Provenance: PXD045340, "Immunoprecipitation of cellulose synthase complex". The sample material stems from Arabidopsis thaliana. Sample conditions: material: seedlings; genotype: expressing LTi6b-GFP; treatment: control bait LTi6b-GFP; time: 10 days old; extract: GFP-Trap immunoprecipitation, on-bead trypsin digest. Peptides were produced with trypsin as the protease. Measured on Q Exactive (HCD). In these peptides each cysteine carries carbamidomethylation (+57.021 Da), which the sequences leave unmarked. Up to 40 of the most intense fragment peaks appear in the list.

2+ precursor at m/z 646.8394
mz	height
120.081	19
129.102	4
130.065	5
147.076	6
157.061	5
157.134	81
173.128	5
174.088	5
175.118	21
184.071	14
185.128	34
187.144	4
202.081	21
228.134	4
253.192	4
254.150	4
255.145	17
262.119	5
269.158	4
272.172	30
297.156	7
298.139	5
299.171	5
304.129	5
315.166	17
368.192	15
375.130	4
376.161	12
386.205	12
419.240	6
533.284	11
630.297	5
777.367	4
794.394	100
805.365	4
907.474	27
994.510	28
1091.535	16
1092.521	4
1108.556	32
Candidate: ALNSLFNNFPR
Probability: 99%
Formula: C59H89N17O16
Calculated mass: 1291.6673 Da
Mass error: -2.4 ppm
Intensity explained: 90%
Bond coverage: 8 of 10
Measured neutral mass: 1291.664 Da
Stretches of unproven order: A1-L2, F6-N7
Marked peaks:
120.081	F immonium
157.134	a2
174.088	internal NS-CO
175.118	y1
184.071	internal NS-H2O
185.128	b2
202.081	internal NS
228.134	internal LN
255.145	y2-NH3
262.119	internal FN
272.172	y2
297.156	internal LNS-H2O
299.171	b3
315.166	internal LNS
368.192	b4-H2O
376.161	internal FNN
386.205	b4
419.240	y3
533.284	y4
630.297	y5-NH3
777.367	y6-NH3
794.394	y6
907.474	y7
994.510	y8
1091.535	y9-NH3
1108.556	y9